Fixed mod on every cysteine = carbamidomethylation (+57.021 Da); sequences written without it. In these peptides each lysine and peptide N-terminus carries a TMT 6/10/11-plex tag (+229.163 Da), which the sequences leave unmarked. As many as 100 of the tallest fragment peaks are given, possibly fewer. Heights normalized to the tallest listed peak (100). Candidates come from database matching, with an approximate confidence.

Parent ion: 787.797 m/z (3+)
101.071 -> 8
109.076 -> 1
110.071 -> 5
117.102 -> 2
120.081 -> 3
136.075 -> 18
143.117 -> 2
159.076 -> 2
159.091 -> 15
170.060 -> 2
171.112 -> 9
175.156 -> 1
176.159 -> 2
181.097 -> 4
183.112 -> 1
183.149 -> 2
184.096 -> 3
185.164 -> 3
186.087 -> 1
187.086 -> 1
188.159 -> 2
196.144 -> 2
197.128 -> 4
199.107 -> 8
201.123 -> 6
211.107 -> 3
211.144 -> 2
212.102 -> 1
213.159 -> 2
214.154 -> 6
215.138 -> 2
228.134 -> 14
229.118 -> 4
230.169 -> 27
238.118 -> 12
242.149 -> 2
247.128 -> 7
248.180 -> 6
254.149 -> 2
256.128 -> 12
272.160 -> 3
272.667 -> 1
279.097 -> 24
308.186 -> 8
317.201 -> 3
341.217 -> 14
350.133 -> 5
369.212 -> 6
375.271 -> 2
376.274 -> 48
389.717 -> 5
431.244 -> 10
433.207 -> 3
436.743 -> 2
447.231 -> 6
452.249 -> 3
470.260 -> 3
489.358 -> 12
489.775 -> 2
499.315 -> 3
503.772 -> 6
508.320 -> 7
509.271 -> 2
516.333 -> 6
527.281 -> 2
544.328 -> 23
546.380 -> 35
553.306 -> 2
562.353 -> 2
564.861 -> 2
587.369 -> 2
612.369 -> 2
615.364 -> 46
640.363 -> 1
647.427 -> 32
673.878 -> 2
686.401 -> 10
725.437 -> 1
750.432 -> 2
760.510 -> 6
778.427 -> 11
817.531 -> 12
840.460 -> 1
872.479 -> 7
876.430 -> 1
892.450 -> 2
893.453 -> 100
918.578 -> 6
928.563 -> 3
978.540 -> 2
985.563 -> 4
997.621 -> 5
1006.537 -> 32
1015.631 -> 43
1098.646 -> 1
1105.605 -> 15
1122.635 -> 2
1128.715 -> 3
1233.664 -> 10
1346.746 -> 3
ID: SNLAYDIVQLPTGLTGIK (confidence 0.99)
Modified residues: only the fixed ones | Formula: C102[13C]8H183N23[15N]2O31 | Calculated monoisotopic mass: 2360.3721 Da | Intensity explained: 83% | Backbone bonds with an ion: 17 of 17 | Protein match: Heat shock 70 kDa protein 4 (Hspa4, Q61316) | Organism: Mus musculus
Fragment ions: 101.071 [imm. Q] | 136.075 [imm. Y] | 143.117 [internal-GL-CO] | 159.076 [internal-TG] | 171.112 [internal-GL] | 181.097 [internal-PT-H2O] | 183.149 [internal-LP-CO] | 185.164 [internal-IV-CO] | 197.128 [internal-LT-H2O] | 199.107 [internal-PT] | 201.123 [internal-DI-CO] | 211.144 [internal-LP] | 213.159 [internal-IV] | 214.154 [internal-QL-CO] | 215.138 [internal-LT] | 228.134 [internal-NL] | 229.118 [internal-DI] | 230.169 [whole tag] | 238.118 [internal-PTG-H2O] | 242.149 [internal-QL] | 254.149 [internal-TGL-H2O] | 256.128 [internal-PTG] | 272.160 [internal-TGL] | 279.097 [internal-YD] | 317.201 [b1] | 341.217 [internal-IVQ] | 350.133 [internal-AYD] | 369.212 [internal-LPTG] | 376.274 [y1] | 431.244 [b2] | 470.260 [internal-PTGLT] | 489.358 [y2] | 499.315 [y8-H2O^2+] | 508.320 [y8^2+] | 516.333 [a3] | 527.281 [internal-PTGLTG] | 544.328 [b3] | 546.380 [y3] | 564.861 [y9^2+] | 587.369 [a4] | 615.364 [b4] | 647.427 [y4] | 750.432 [a5] | 760.510 [y5] | 778.427 [b5] | 817.531 [y6] | 876.430 [b6-NH3] | 893.453 [b6] | 918.578 [y7] | 978.540 [a7] | 997.621 [y8-H2O] | 1006.537 [b7] | 1015.631 [y8] | 1105.605 [b8] | 1128.715 [y9] | 1233.664 [b9] | 1346.746 [b10]

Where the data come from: Biological source: Mus musculus. Peptides were produced with trypsin as the protease. Fragmentation by HCD; spectra measured on Q Exactive Plus.